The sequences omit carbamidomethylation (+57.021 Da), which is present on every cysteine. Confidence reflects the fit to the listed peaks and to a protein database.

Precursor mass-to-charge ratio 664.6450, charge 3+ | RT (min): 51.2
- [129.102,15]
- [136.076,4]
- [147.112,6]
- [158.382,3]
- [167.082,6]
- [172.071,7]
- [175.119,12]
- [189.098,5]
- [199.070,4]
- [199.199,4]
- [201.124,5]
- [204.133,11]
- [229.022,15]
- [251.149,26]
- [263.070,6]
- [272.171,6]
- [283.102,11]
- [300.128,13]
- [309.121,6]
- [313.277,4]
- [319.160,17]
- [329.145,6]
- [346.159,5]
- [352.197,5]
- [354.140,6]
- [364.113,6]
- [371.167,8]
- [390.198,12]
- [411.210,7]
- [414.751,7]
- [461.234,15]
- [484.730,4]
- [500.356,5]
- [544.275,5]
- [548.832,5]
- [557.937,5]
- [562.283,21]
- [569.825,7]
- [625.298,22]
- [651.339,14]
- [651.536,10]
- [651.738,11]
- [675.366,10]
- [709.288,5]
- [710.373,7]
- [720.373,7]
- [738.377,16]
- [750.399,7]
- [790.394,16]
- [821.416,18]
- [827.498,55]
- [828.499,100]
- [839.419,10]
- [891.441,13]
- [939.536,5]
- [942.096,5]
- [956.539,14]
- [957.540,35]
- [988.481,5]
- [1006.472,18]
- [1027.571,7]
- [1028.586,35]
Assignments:
| m/z | ion |
|---|---|
| 147.11 | y1 +K |
| 204.13 | y2 +G |
| 319.16 | y3 +N(deam) |
| 390.20 | y4 +A |
| 461.23 | y5 +A |
| 562.28 | y6 +T |
| 675.37 | y7 +L |
| 790.39 | y8 +D |
| 891.44 | y9 +T |
| 1006.47 | y10 +D |
| 251.15 | b2 +LH |
| 352.20 | b3 +T |
| 625.30 | b6 +TGD |
| 738.38 | b7 +L |
| 839.42 | b8 +T |
| 129.10 | y1-H2O |
| 544.28 | y6-H2O |
| 720.37 | b7-H2O |
| 821.42 | b8-H2O |
| 411.21 | b8-H2O++ |
| 484.73 | b9-H2O++ |
Candidates, best first: {"LHTTGDLTM(ox)DTDLTAAN(deam)GK": "near certain, 98%"}
Precursor error: -1.1 ppm
Share of listed intensity explained: 36%
Bonds covered: 15 of 18
Organism: Homo sapiens
Observed mass: 1990.913 Da
Residues the ladder does not order: L1-H2, T4-D6

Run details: Taxon: Homo sapiens. Sample conditions: material: frontal cortex; clinical group: Alzheimer's disease. Peptides were generated by digestion with trypsin. Measured on Orbitrap Eclipse (HCD).